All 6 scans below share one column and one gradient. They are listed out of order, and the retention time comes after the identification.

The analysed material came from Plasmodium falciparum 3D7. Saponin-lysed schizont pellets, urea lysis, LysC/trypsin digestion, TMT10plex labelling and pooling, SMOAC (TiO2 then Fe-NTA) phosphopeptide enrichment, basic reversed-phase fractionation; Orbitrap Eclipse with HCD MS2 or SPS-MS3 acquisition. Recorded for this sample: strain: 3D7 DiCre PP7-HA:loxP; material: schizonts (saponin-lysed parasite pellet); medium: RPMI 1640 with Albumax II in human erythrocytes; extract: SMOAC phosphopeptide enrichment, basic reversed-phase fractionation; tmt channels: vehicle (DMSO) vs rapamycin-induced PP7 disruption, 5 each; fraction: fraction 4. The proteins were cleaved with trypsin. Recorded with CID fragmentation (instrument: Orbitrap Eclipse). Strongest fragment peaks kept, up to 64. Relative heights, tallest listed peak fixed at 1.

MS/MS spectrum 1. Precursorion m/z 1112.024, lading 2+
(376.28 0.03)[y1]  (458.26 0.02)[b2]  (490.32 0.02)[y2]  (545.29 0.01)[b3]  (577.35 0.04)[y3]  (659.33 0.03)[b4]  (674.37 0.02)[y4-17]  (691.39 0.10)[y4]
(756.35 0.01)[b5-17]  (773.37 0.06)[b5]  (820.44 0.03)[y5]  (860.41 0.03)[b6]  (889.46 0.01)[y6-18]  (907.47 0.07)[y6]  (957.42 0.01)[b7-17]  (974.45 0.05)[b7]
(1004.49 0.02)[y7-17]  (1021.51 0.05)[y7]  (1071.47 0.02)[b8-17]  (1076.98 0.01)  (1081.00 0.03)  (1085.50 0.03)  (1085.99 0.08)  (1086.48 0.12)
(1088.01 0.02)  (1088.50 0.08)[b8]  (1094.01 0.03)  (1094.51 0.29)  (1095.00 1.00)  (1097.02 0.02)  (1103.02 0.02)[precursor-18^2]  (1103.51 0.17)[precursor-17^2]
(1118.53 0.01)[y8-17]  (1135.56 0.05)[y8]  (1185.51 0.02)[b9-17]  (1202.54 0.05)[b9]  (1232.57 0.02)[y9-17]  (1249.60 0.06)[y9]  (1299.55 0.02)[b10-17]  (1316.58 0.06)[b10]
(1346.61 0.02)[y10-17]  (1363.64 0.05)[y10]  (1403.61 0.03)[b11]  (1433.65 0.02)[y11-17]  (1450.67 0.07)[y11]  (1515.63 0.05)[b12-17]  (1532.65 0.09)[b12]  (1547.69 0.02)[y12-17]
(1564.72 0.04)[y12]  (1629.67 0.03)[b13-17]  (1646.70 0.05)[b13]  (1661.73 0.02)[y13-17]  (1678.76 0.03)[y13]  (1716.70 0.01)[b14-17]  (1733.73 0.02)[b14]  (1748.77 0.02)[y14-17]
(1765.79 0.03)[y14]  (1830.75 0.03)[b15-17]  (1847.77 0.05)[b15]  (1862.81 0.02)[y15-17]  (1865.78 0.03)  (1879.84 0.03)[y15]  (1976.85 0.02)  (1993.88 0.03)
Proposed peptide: [TMT6plex]-NNSNNSNNNNSENSNK[TMT6plex] [99%]
Retention time: 20.5 min

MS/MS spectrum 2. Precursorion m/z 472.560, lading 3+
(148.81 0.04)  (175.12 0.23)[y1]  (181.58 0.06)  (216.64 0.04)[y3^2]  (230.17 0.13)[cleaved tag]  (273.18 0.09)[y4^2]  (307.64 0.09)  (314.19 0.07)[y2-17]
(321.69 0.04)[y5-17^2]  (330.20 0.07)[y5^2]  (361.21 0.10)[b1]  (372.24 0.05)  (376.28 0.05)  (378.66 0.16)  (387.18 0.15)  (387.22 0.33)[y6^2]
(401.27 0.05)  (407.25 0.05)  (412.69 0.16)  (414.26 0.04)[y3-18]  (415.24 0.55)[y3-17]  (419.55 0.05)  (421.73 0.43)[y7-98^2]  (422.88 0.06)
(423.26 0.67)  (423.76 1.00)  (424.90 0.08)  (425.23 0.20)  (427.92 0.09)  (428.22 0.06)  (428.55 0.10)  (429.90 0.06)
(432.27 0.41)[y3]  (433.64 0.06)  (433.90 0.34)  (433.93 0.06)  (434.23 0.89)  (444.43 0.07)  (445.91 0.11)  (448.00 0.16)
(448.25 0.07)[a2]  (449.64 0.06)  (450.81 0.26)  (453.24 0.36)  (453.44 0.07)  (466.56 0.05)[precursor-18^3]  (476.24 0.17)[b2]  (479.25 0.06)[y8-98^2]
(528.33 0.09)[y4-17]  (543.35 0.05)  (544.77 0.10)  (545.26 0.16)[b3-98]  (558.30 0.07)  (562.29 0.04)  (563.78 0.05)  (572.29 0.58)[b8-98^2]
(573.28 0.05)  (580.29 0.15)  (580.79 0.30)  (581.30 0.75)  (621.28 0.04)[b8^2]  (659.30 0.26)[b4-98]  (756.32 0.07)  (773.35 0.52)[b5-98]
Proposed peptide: [TMT6plex]-MDS[Phospho]NNITRR [99%]
Retention time: 29.4 min

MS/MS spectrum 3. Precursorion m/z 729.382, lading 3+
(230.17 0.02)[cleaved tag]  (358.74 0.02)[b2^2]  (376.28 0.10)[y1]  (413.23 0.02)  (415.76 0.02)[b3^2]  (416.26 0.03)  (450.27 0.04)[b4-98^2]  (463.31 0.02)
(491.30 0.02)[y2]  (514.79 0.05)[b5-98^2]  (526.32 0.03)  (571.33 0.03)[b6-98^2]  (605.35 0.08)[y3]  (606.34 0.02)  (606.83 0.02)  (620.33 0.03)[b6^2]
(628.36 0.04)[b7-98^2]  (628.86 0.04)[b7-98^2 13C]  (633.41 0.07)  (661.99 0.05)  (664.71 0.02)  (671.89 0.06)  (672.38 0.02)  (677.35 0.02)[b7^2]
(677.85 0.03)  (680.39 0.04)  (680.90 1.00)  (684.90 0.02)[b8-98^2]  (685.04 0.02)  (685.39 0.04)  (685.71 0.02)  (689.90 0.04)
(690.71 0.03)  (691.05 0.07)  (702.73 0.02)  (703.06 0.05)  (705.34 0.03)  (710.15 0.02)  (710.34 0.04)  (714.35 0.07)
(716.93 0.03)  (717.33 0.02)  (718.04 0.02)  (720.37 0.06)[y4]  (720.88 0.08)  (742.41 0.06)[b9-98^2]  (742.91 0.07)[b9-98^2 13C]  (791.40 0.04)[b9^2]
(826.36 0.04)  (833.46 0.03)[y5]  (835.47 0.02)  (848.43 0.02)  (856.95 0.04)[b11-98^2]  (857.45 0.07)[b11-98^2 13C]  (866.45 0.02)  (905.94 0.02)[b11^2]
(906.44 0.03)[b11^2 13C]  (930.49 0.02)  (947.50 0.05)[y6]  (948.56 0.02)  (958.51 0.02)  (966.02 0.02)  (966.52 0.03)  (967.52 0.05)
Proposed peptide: [TMT6plex]-K[TMT6plex]ENS[Phospho]EINLDNDK[TMT6plex] [99%]
Retention time: 63.4 min

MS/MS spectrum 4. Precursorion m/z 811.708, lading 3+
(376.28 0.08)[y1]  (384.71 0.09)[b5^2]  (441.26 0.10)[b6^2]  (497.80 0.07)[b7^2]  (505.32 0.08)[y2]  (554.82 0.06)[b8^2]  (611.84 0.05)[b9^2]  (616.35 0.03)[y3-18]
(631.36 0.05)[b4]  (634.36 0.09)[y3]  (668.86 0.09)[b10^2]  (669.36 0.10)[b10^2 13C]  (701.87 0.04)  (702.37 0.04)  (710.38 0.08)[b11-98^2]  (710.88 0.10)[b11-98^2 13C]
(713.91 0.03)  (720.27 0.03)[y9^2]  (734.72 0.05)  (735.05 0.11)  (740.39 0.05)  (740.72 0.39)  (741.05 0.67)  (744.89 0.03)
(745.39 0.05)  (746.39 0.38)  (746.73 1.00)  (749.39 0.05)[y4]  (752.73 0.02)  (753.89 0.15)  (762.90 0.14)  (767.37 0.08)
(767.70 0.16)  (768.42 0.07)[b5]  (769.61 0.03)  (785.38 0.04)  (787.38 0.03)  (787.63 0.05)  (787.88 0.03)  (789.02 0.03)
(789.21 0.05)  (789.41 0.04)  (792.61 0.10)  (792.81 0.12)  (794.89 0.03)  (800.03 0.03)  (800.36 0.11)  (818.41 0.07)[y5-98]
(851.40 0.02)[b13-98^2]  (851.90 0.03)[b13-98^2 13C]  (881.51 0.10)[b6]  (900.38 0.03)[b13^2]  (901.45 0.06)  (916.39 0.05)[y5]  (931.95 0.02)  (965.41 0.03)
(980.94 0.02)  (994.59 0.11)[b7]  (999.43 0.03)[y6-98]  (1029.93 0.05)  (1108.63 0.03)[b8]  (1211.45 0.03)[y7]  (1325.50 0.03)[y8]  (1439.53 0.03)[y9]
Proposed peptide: [TMT6plex]-LNSSHIINNNT[Phospho]S[Phospho]DEEK[TMT6plex] [99%]
Retention time: 69.7 min

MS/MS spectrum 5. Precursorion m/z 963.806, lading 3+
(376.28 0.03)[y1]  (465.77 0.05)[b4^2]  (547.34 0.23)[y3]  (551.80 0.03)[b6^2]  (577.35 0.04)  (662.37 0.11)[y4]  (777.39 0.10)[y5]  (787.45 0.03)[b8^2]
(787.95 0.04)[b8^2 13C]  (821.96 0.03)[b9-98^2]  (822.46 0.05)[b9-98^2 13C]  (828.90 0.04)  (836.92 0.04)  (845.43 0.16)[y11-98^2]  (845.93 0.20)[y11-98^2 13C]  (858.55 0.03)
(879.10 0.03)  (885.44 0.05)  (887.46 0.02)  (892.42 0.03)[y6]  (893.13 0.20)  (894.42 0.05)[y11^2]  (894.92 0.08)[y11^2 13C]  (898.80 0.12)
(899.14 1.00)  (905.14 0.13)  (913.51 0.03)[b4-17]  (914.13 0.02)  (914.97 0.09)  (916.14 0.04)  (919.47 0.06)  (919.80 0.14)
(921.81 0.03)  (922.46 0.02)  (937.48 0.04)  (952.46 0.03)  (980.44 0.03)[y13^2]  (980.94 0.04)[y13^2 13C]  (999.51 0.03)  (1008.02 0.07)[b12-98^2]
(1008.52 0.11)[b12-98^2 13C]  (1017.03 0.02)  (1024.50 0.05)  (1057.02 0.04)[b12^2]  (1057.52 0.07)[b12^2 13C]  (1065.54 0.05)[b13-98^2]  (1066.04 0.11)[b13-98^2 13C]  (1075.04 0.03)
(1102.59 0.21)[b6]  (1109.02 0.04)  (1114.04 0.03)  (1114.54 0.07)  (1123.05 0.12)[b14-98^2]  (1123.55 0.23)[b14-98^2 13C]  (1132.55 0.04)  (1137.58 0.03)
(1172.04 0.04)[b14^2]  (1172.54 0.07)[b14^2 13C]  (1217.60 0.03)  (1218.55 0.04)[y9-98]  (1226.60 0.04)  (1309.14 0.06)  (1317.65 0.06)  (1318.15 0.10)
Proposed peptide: [TMT6plex]-K[TMT6plex]NNDGDNK[TMT6plex]S[Phospho]QEDDDGNK[TMT6plex] [99%]
Retention time: 44.1 min

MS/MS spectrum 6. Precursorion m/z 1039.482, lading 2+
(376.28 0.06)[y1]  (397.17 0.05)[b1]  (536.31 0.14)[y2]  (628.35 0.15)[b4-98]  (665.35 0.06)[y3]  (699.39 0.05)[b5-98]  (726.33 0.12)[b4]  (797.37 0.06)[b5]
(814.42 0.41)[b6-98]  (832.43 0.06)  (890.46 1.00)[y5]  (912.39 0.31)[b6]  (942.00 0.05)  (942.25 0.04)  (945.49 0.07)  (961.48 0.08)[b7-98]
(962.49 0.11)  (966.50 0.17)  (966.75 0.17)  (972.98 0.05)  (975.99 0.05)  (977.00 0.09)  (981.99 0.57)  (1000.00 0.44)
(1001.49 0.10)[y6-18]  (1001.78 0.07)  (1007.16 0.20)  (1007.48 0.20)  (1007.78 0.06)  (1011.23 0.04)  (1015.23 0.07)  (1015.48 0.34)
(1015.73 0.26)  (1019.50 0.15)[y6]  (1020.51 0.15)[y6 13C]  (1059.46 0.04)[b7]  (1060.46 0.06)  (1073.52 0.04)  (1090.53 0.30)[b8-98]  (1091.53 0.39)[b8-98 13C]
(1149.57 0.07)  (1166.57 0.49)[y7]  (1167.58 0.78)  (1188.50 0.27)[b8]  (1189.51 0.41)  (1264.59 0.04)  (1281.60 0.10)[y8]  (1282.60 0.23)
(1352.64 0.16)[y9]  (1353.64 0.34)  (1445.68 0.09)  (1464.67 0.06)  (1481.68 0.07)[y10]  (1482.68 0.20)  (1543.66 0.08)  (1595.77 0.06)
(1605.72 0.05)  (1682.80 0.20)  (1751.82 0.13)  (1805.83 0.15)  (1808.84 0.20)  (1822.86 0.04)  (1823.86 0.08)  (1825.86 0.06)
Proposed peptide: [TMT6plex]-S[Phospho]SIEADFEPQEC[Carbamidomethyl]K[TMT6plex] [90%]; or [TMT6plex]-SS[Phospho]IEADFEPQEC[Carbamidomethyl]K[TMT6plex] [10%]
Retention time: 92.8 min